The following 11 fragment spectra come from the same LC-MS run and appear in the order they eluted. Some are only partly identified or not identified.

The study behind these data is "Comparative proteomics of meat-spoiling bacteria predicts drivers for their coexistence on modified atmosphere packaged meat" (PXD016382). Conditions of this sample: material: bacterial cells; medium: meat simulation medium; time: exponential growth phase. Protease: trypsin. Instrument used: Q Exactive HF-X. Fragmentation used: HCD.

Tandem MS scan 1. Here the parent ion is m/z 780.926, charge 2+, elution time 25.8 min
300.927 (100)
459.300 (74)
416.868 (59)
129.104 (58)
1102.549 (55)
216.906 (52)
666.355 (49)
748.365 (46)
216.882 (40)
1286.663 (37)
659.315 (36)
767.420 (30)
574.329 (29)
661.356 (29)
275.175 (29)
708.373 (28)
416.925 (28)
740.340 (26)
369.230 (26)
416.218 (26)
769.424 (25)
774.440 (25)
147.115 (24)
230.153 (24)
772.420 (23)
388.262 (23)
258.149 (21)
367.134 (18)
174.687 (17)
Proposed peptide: TKADQDKLSN(deam)AIQK, probability 0.99
Calculated monoisotopic mass: 1559.8155 Da; Share of listed intensity explained: 53%; Backbone bonds with an ion: 10 of 13
Fragment annotation: 129.104 -> y1-H2O | 147.115 -> y1 | 230.153 -> b2 | 258.149 -> y2-NH3 | 275.175 -> y2 | 388.262 -> y3 | 416.218 -> b4 | 459.300 -> y4 | 574.329 -> y5 | 659.315 -> b6 | 661.356 -> y6 | 666.355 -> y12(2+) | 772.420 -> precursor-NH3(2+) | 774.440 -> y7 | 1102.549 -> b10 | 1286.663 -> b12

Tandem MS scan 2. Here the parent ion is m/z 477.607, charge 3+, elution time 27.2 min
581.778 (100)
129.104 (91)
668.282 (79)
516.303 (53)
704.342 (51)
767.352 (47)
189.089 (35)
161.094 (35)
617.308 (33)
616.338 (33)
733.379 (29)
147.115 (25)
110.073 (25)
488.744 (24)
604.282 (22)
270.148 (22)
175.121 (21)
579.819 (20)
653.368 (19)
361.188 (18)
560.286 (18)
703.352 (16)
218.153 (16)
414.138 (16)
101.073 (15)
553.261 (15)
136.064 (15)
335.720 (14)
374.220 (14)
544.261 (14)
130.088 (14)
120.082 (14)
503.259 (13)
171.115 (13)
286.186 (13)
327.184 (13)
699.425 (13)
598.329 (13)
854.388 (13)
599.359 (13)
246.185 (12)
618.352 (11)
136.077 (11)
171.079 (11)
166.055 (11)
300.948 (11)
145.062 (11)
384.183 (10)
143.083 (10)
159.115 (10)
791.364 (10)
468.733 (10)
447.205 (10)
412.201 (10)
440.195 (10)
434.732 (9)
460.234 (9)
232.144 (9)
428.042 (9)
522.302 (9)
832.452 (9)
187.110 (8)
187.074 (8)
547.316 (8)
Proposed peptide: AKDK(cam)VVDATEAVK, probability 0.20 or AKD(cam)KVVDATEAVK, probability 0.10
Fragment annotation (top candidate): 129.104 -> y1-H2O | 130.088 -> y1-NH3 | 147.115 -> y1 | 159.115 -> y3(2+) | 246.185 -> y2 | 547.316 -> y5 | 599.359 -> b5 | 616.338 -> y11(2+) | 618.352 -> y6 | 733.379 -> y7 | 832.452 -> y8

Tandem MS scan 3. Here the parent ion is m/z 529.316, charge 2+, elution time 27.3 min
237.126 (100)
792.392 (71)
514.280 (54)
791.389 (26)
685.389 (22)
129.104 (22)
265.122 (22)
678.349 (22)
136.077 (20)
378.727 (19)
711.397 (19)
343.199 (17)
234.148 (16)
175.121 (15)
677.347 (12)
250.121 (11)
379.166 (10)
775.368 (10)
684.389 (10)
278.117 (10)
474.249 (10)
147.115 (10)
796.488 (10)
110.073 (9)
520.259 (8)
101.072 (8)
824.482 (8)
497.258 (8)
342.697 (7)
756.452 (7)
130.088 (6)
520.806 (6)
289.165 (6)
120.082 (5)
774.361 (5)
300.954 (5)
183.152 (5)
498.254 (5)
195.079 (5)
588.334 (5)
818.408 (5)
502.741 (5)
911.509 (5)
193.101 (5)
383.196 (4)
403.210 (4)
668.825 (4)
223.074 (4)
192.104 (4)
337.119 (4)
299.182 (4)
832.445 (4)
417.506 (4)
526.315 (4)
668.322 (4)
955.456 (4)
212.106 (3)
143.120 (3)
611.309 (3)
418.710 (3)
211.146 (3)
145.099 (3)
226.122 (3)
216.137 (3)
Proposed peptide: RGLQAANISK, probability 0.80
Fragment annotation: 101.072 -> imm. Q | 129.104 -> y1-H2O | 130.088 -> y1-NH3 | 147.115 -> y1 | 216.137 -> y2-H2O | 234.148 -> y2 | 299.182 -> b6(2+) | 520.806 -> precursor-NH3(2+) | 526.315 -> b5 | 711.397 -> b7 | 796.488 -> a8 | 824.482 -> b8 | 911.509 -> b9

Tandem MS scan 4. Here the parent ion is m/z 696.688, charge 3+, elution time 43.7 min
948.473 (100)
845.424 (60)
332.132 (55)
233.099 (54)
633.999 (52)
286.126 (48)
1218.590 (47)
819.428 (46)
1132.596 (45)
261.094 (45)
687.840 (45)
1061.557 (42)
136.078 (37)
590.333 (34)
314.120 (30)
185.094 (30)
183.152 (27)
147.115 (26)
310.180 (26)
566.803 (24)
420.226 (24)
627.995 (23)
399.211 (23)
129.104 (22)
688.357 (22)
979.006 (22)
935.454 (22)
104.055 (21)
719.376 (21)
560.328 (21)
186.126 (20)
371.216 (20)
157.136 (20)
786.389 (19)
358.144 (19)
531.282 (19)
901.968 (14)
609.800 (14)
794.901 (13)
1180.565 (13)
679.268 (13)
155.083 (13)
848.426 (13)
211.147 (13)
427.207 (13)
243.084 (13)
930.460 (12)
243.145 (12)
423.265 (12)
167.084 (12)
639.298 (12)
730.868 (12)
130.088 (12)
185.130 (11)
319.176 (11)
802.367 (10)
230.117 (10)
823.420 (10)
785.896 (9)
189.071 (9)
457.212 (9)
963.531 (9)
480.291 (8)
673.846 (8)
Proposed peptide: MGPLTQNKPWSEEGITGSR, probability 0.99
Calculated monoisotopic mass: 2087.0106 Da; Share of listed intensity explained: 34%; Backbone bonds with an ion: 14 of 18; Specificity: one end was not made by the enzyme
Fragment annotation: 104.055 -> imm. M | 189.071 -> b2 | 286.126 -> b3 | 319.176 -> y3 | 371.216 -> a4 | 399.211 -> b4 | 420.226 -> y4 | 590.333 -> y6 | 609.800 -> y11(2+) | 633.999 -> y17(3+) | 673.846 -> y12(2+) | 719.376 -> y7 | 730.868 -> y13(2+) | 785.896 -> y14-H2O(2+) | 786.389 -> y14-NH3(2+) | 794.901 -> y14(2+) | 845.424 -> y15(2+) | 848.426 -> y8 | 901.968 -> y16(2+) | 935.454 -> y9 | 979.006 -> y18(2+) | 1218.590 -> y11

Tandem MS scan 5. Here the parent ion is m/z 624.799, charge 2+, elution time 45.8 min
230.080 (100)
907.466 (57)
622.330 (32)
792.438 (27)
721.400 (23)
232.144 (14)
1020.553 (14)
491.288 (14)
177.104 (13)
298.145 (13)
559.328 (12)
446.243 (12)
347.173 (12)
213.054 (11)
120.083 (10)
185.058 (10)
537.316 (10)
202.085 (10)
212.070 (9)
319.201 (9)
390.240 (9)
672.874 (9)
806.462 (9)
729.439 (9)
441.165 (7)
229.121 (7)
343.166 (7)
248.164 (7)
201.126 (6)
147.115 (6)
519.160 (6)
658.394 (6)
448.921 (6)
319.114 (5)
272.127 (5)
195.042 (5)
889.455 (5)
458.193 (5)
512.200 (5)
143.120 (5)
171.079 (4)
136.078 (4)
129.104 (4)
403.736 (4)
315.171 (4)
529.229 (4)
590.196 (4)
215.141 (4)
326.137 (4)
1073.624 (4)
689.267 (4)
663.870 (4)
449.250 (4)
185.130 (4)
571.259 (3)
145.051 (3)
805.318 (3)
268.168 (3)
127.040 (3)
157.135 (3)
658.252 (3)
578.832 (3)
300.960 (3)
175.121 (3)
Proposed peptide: unidentified

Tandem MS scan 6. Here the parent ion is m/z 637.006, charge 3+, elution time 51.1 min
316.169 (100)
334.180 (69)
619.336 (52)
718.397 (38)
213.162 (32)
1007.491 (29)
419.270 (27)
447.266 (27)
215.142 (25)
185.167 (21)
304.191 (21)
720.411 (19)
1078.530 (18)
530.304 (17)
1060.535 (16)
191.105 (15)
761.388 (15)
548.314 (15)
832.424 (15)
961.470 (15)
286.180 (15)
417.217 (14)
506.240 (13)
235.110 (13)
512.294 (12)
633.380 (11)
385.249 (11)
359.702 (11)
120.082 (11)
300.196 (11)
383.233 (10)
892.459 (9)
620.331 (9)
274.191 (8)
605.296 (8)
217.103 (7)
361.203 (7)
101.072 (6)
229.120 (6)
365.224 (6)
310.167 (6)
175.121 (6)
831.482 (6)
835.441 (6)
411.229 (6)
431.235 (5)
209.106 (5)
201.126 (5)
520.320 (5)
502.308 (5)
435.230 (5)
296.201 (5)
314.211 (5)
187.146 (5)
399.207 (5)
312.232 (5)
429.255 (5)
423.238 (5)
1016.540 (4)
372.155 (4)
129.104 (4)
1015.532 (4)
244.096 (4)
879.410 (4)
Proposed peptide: HAPEAIVLAN(deam)GDSPIFTR, probability 0.40
Fragment annotation: 120.082 -> imm. F | 175.121 -> y1 | 209.106 -> b2 | 244.096 -> internal-AN(deam)G | 310.167 -> b6(2+) | 359.702 -> b7(2+) | 411.229 -> internal-PEAI | 423.238 -> y3 | 506.240 -> b5 | 633.380 -> y5 | 718.397 -> b7 | 720.411 -> y6 | 831.482 -> b8 | 835.441 -> y7 | 892.459 -> y8 | 1007.491 -> y9 | 1078.530 -> y10

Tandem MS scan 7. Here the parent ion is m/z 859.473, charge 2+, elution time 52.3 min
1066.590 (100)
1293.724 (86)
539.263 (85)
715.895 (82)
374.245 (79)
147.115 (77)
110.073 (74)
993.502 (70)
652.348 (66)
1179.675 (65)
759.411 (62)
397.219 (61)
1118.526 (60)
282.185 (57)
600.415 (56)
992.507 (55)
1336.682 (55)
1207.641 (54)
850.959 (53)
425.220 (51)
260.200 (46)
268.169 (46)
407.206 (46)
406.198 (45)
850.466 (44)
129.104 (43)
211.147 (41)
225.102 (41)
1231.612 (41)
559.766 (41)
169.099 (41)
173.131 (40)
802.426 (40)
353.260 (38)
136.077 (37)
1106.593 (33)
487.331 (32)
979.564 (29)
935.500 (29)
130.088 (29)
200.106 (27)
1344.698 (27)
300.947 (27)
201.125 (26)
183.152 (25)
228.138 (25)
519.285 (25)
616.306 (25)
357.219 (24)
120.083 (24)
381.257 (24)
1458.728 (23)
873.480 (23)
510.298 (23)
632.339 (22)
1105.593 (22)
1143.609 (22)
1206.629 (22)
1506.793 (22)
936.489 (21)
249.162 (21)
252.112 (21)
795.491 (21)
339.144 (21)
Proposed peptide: SLSHNLSTYDLLNIK, probability 0.99
Calculated monoisotopic mass: 1716.9046 Da; Share of listed intensity explained: 62%; Backbone bonds with an ion: 11 of 14; Specificity: one end was not made by the enzyme
Fragment annotation: 110.073 -> imm. H | 129.104 -> y1-H2O | 130.088 -> y1-NH3 | 136.077 -> imm. Y | 147.115 -> y1 | 173.131 -> a2 | 201.125 -> b2 | 225.102 -> internal-SH | 228.138 -> internal-NL | 252.112 -> internal-HN | 260.200 -> y2 | 339.144 -> internal-SHN | 357.219 -> y3-NH3 | 374.245 -> y3 | 407.206 -> b4-H2O | 425.220 -> b4 | 487.331 -> y4 | 539.263 -> b5 | 559.766 -> b10(2+) | 600.415 -> y5 | 616.306 -> b11(2+) | 652.348 -> b6 | 715.895 -> y12(2+) | 759.411 -> y13(2+) | 850.466 -> precursor-H2O(2+) | 850.959 -> precursor-NH3(2+) | 979.564 -> y8 | 1066.590 -> y9 | 1118.526 -> b10 | 1179.675 -> y10 | 1231.612 -> b11 | 1293.724 -> y11 | 1344.698 -> b12 | 1458.728 -> b13

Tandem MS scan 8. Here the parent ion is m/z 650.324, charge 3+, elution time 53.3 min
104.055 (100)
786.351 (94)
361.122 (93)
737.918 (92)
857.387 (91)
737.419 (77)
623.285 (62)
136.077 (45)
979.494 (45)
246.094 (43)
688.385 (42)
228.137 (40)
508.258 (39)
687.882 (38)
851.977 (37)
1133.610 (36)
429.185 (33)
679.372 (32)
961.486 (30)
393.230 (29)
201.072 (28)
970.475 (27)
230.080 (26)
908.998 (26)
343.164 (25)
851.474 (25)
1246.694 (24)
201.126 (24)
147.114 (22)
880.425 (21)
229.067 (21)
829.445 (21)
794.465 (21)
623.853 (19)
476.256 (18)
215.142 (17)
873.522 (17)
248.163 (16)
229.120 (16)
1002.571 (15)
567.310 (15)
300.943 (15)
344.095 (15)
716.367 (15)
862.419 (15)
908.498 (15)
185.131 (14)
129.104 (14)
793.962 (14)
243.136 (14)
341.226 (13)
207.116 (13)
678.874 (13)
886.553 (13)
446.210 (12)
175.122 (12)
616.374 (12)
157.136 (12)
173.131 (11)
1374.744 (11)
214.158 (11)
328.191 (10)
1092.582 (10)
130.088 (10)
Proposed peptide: LEN(deam)GHLAGSVLAYDDAFR, probability 0.90
Calculated monoisotopic mass: 1947.9327 Da; Share of listed intensity explained: 30%; Backbone bonds with an ion: 9 of 17
Fragment annotation: 136.077 -> imm. Y | 175.122 -> y1 | 215.142 -> a2 | 243.136 -> b2 | 393.230 -> y3 | 508.258 -> y4 | 623.285 -> y5 | 786.351 -> y6 | 857.387 -> y7 | 862.419 -> b9-H2O | 880.425 -> b9 | 961.486 -> b10-H2O | 970.475 -> y8 | 979.494 -> b10 | 1092.582 -> b11

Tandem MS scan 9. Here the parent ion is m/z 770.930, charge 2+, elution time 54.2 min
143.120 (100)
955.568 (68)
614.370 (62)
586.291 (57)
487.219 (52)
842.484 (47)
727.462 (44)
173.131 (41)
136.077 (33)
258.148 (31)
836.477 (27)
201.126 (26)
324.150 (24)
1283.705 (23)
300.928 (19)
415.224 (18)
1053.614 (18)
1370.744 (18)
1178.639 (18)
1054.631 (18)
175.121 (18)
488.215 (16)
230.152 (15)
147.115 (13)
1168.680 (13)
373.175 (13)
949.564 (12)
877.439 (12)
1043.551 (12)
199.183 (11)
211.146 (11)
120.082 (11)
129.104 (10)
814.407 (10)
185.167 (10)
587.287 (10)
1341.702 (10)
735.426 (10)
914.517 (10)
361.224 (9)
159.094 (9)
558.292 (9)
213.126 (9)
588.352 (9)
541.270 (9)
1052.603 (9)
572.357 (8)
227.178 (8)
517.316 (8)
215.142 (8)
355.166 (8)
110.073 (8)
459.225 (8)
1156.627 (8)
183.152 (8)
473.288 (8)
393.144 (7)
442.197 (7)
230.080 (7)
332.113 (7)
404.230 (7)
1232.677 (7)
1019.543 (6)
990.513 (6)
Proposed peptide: (cam)-ISDNVIDLPGVVSR, probability 0.90
Calculated monoisotopic mass: 1539.8257 Da; Share of listed intensity explained: 53%; Backbone bonds with an ion: 11 of 13
Fragment annotation: 143.120 -> a1 | 175.121 -> y1 | 183.152 -> internal-LP-CO | 211.146 -> internal-LP | 230.080 -> internal-DN | 230.152 -> a2 | 258.148 -> b2 | 355.166 -> b3-H2O | 361.224 -> y3 | 373.175 -> b3 | 459.225 -> a4 | 487.219 -> b4 | 517.316 -> y5 | 558.292 -> a5 | 586.291 -> b5 | 614.370 -> y6 | 814.407 -> b7 | 842.484 -> y8 | 955.568 -> y9 | 1054.631 -> y10 | 1168.680 -> y11 | 1283.705 -> y12 | 1370.744 -> y13

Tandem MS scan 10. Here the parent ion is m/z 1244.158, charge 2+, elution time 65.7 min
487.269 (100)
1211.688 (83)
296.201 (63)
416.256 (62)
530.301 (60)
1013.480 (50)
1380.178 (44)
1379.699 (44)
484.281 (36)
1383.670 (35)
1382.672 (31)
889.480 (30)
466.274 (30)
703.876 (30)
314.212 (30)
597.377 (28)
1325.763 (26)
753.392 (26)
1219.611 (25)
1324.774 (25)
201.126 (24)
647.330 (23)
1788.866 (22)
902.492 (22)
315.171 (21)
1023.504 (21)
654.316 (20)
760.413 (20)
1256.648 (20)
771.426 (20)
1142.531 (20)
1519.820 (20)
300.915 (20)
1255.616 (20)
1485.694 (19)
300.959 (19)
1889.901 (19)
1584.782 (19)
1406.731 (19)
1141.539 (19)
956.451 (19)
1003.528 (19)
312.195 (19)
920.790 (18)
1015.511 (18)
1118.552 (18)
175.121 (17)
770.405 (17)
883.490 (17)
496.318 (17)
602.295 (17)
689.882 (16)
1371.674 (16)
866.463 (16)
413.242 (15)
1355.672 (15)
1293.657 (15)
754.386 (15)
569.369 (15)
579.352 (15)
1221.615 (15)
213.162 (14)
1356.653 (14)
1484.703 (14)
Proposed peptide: TPLTAITGFVETLQ(deam)GPAGEDPNTR picked at isotope +1, probability 0.90
Calculated monoisotopic mass: 2485.2336 Da; Share of listed intensity explained: 30%; Backbone bonds with an ion: 15 of 23
Fragment annotation: 175.121 -> y1 | 312.195 -> b3 | 413.242 -> b4 | 466.274 -> b5-H2O | 484.281 -> b5 | 487.269 -> y4 | 496.318 -> internal-PLTAI | 579.352 -> b6-H2O | 602.295 -> y5 | 902.492 -> b9 | 956.451 -> y9 | 1013.480 -> y10 | 1142.531 -> y11 | 1255.616 -> y12 | 1356.653 -> y13 | 1485.694 -> y14 | 1584.782 -> y15 | 1788.866 -> y17 | 1889.901 -> y18

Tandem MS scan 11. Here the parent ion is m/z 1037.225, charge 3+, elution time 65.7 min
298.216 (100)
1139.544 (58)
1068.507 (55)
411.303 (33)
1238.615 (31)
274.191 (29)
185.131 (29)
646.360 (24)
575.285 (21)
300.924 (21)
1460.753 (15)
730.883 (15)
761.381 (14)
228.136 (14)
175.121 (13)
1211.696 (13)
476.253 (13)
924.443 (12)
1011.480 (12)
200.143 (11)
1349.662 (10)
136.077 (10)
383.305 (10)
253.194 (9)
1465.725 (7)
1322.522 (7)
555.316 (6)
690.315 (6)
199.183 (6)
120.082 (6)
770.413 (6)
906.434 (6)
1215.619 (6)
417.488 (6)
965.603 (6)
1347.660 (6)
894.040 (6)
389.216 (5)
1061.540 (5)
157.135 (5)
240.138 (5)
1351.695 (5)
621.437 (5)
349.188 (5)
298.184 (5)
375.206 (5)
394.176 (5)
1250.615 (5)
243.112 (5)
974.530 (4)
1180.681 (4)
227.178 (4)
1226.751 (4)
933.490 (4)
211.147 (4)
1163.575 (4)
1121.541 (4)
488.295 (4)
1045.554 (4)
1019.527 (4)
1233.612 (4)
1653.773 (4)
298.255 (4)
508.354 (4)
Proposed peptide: ALIIPISSGISGAYQTANLVAGSYDGLSDVR picked at isotope +1, probability 0.95
Calculated monoisotopic mass: 3107.6139 Da; Share of listed intensity explained: 71%; Backbone bonds with an ion: 20 of 30
Fragment annotation: 136.077 -> imm. Y | 157.135 -> a2 | 175.121 -> y1 | 185.131 -> b2 | 199.183 -> internal-LI-CO | 200.143 -> internal-NL-CO | 211.147 -> internal-IP | 227.178 -> internal-LI | 228.136 -> internal-NL | 274.191 -> y2 | 298.216 -> b3 | 383.305 -> a4 | 389.216 -> y3 | 411.303 -> b4 | 476.253 -> y4 | 508.354 -> b5 | 555.316 -> internal-PISSGI | 621.437 -> b6 | 646.360 -> y6 | 761.381 -> y7 | 906.434 -> y8-H2O | 924.443 -> y8 | 965.603 -> b10 | 1011.480 -> y9 | 1068.507 -> y10 | 1121.541 -> y11-H2O | 1139.544 -> y11 | 1180.681 -> b13 | 1238.615 -> y12 | 1349.662 -> y27(2+) | 1351.695 -> y13 | 1465.725 -> y14